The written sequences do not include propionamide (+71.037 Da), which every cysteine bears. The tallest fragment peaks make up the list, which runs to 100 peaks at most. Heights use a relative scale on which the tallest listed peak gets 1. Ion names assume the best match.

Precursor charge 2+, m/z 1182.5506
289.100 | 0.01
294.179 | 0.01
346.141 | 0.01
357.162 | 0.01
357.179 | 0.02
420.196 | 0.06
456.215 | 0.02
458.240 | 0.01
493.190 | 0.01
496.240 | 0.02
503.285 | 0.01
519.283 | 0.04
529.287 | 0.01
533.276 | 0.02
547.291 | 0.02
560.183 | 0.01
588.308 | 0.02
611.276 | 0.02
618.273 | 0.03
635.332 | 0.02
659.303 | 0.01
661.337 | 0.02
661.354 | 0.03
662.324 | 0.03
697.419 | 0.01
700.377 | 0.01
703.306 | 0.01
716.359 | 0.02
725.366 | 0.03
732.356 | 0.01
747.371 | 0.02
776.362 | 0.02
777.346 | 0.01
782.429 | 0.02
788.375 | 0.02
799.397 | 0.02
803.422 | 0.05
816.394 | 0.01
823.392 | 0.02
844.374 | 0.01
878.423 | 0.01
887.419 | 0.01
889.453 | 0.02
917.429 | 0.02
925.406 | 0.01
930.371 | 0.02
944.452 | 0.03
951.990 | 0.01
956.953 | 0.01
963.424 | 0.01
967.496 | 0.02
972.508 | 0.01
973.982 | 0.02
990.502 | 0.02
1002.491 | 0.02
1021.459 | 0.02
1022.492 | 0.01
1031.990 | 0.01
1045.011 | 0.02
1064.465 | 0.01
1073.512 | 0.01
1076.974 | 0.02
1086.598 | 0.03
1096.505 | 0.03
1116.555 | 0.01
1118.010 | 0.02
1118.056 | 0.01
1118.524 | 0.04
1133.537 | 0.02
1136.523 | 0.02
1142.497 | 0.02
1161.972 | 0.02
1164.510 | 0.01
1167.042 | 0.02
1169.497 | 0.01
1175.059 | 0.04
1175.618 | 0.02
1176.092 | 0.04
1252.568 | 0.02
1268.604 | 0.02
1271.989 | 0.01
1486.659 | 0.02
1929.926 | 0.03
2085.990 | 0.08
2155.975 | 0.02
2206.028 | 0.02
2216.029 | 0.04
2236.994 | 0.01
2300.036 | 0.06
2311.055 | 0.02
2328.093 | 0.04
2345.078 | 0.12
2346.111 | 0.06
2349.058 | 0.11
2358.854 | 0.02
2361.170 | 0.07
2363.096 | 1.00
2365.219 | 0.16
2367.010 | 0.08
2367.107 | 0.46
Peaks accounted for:
519.283: y5
618.273: b5
803.422: y8
878.423: b7
1096.505: b9
1268.604: y11
1486.659: y13
2085.990: y18
Hits:
  DYPLELFM(ox)AQCYGNISDLGK (90%)
Modified residues: oxidation on M8; Molecular formula: C105H158N24O34S2; Calculated mass: 2363.0814 Da; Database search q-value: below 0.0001; From protein: 2-oxoisovalerate dehydrogenase subunit alpha, mitochondrial (BCKDHA, P12694); Protein positions: 168-187; Neutral mass: 2363.087 Da

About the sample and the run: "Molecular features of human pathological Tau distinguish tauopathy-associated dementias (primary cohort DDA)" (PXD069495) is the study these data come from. Organism(s): Homo sapiens. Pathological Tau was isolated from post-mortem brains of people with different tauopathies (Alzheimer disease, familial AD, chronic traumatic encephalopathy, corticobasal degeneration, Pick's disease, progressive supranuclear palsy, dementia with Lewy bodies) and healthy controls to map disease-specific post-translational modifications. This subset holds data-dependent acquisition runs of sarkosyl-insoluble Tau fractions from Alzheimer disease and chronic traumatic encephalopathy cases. Sample conditions: material: cerebral cortex; clinical group: chronic traumatic encephalopathy; extract: sarkosyl-insoluble fraction. Digestion of the proteins employed trypsin. Which instrument? timsTOF Pro.